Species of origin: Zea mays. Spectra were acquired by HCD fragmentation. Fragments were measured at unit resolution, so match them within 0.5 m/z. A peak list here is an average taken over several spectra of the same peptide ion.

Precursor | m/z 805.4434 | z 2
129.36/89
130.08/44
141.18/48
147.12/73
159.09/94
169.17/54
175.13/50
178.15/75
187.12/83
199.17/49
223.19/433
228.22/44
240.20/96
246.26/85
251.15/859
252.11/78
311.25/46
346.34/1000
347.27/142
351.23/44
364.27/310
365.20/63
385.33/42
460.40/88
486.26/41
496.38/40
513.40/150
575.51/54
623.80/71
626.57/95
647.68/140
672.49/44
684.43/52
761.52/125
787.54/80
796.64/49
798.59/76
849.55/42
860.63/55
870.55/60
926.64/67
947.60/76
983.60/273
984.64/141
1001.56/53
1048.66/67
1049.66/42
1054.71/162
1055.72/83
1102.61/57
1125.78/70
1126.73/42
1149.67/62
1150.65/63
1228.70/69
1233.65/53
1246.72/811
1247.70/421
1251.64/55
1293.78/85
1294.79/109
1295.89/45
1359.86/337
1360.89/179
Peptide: HLLPTTSVGEDTIVK, probability 99%
Modified residues: none; Explained intensity: 66%; Bond coverage: 11 of 14; Residues whose order the peaks leave open: H1-L2, G9-D11
Annotated peaks: [(130.08, "y1-NH3"), (147.12, "y1"), (223.19, "a2"), (228.22, "y2-H2O"), (246.26, "y2"), (251.15, "b2"), (346.34, "b3-H2O"), (364.27, "b3"), (365.20, "b3 M+1"), (460.40, "y4"), (623.80, "y12(2+)"), (626.57, "b12(2+)"), (761.52, "y7"), (796.64, "parent-H2O(2+)"), (849.55, "b8"), (860.63, "y8"), (947.60, "y9"), (1048.66, "y10"), (1049.66, "y10 M+1"), (1149.67, "y11"), (1150.65, "b11"), (1228.70, "y12-H2O"), (1233.65, "b12-H2O"), (1246.72, "y12"), (1247.70, "y12 M+1"), (1251.64, "b12"), (1359.86, "y13"), (1360.89, "y13 M+1")]